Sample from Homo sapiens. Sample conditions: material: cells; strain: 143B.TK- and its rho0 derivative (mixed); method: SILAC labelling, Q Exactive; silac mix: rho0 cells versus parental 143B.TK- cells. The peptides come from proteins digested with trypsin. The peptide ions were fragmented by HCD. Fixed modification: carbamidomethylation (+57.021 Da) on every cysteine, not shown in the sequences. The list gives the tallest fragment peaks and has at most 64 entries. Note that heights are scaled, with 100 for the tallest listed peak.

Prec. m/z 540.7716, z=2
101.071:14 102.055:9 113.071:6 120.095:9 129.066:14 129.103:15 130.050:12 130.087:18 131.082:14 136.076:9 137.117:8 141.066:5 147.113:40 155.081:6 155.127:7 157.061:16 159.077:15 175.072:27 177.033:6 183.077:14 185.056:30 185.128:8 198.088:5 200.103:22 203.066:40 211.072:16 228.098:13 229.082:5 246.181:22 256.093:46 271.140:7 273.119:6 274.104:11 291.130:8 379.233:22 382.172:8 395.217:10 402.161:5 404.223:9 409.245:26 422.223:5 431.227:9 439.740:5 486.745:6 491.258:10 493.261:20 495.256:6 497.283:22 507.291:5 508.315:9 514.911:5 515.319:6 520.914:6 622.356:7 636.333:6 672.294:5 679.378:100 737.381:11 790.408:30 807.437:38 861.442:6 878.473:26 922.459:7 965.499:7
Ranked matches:
- N[Deamidated]SAQGNVYVK (99%)
Modifications: deamidation on N1; Monoisotopic mass: 1079.5247 Da; Matched intensity: 66%; Backbone bonds with an ion: 9 of 9; Source protein: RNA-binding protein 39 (RBM39, Q14498); Precursor neutral mass: 1079.529 Da
Peak labels:
  147.113 y1
  246.181 y2
  409.245 y3
  508.315 y4
  622.356 y5
  679.378 y6
  807.437 y7
  404.223 y7(2+)
  878.473 y8
  439.740 y8(2+)
  965.499 y9
  203.066 b2
  274.104 b3
  402.161 b4
  672.294 b7
  129.103 y1-H2O
  130.087 y1-NH3
  790.408 y7-NH3
  861.442 y8-NH3
  431.227 y8-NH3(2+)
  185.056 b2-H2O
  256.093 b3-H2O
  175.072 a2
  131.082 SA-CO internal
  141.066 SA-H2O internal
  159.077 SA internal
  200.103 AQ internal
  271.140 GNV internal
  101.071 Q immonium
  136.076 Y immonium